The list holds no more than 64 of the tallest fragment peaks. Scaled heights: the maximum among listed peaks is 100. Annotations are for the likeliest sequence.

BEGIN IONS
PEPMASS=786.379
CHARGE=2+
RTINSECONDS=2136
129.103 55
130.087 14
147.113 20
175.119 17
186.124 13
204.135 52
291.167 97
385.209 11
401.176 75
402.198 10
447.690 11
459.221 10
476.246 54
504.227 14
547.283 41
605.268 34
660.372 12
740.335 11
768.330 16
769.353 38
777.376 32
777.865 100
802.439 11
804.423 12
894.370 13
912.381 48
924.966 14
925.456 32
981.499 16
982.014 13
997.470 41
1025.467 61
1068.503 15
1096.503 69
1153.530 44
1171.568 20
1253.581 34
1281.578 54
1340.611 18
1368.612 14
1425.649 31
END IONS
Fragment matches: 147.113 y1 | 204.135 y2 | 291.167 y3 | 476.246 y5 | 547.283 y6 | 660.372 y7 | 804.423 y9 | 1171.568 y12 | 401.176 b3 | 605.268 b5 | 768.330 b6 | 912.381 b8 | 1025.467 b9 | 1096.503 b10 | 1153.530 b11 | 1281.578 b12 | 1368.612 b13 | 1425.649 b14 | 129.103 y1-H2O | 130.087 y1-NH3 | 186.124 y2-H2O | 402.198 y4-NH3 | 459.221 y5-NH3 | 894.370 b8-H2O | 447.690 b8-H2O(2+) | 504.227 b9-H2O(2+) | 740.335 a6 | 997.470 a9 | 1068.503 a10 | 777.376 p-H2O(2+) | 777.865 p-NH3(2+)
Call: REDGFYGSLAGQSGK [99%]
Cleavages seen: 10 of 14; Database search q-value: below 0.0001; Species: Brucella abortus; Observed mass: 1570.743 Da; Residues whose order the peaks leave open: R1-D3, G4-F5, G7-S8

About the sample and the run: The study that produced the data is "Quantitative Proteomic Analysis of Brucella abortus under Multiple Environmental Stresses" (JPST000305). The origin of the sample is Brucella abortus. Experimental condition: strain: 104-M; material: cells. The proteins underwent trypsin digestion. Instrument used: Q Exactive.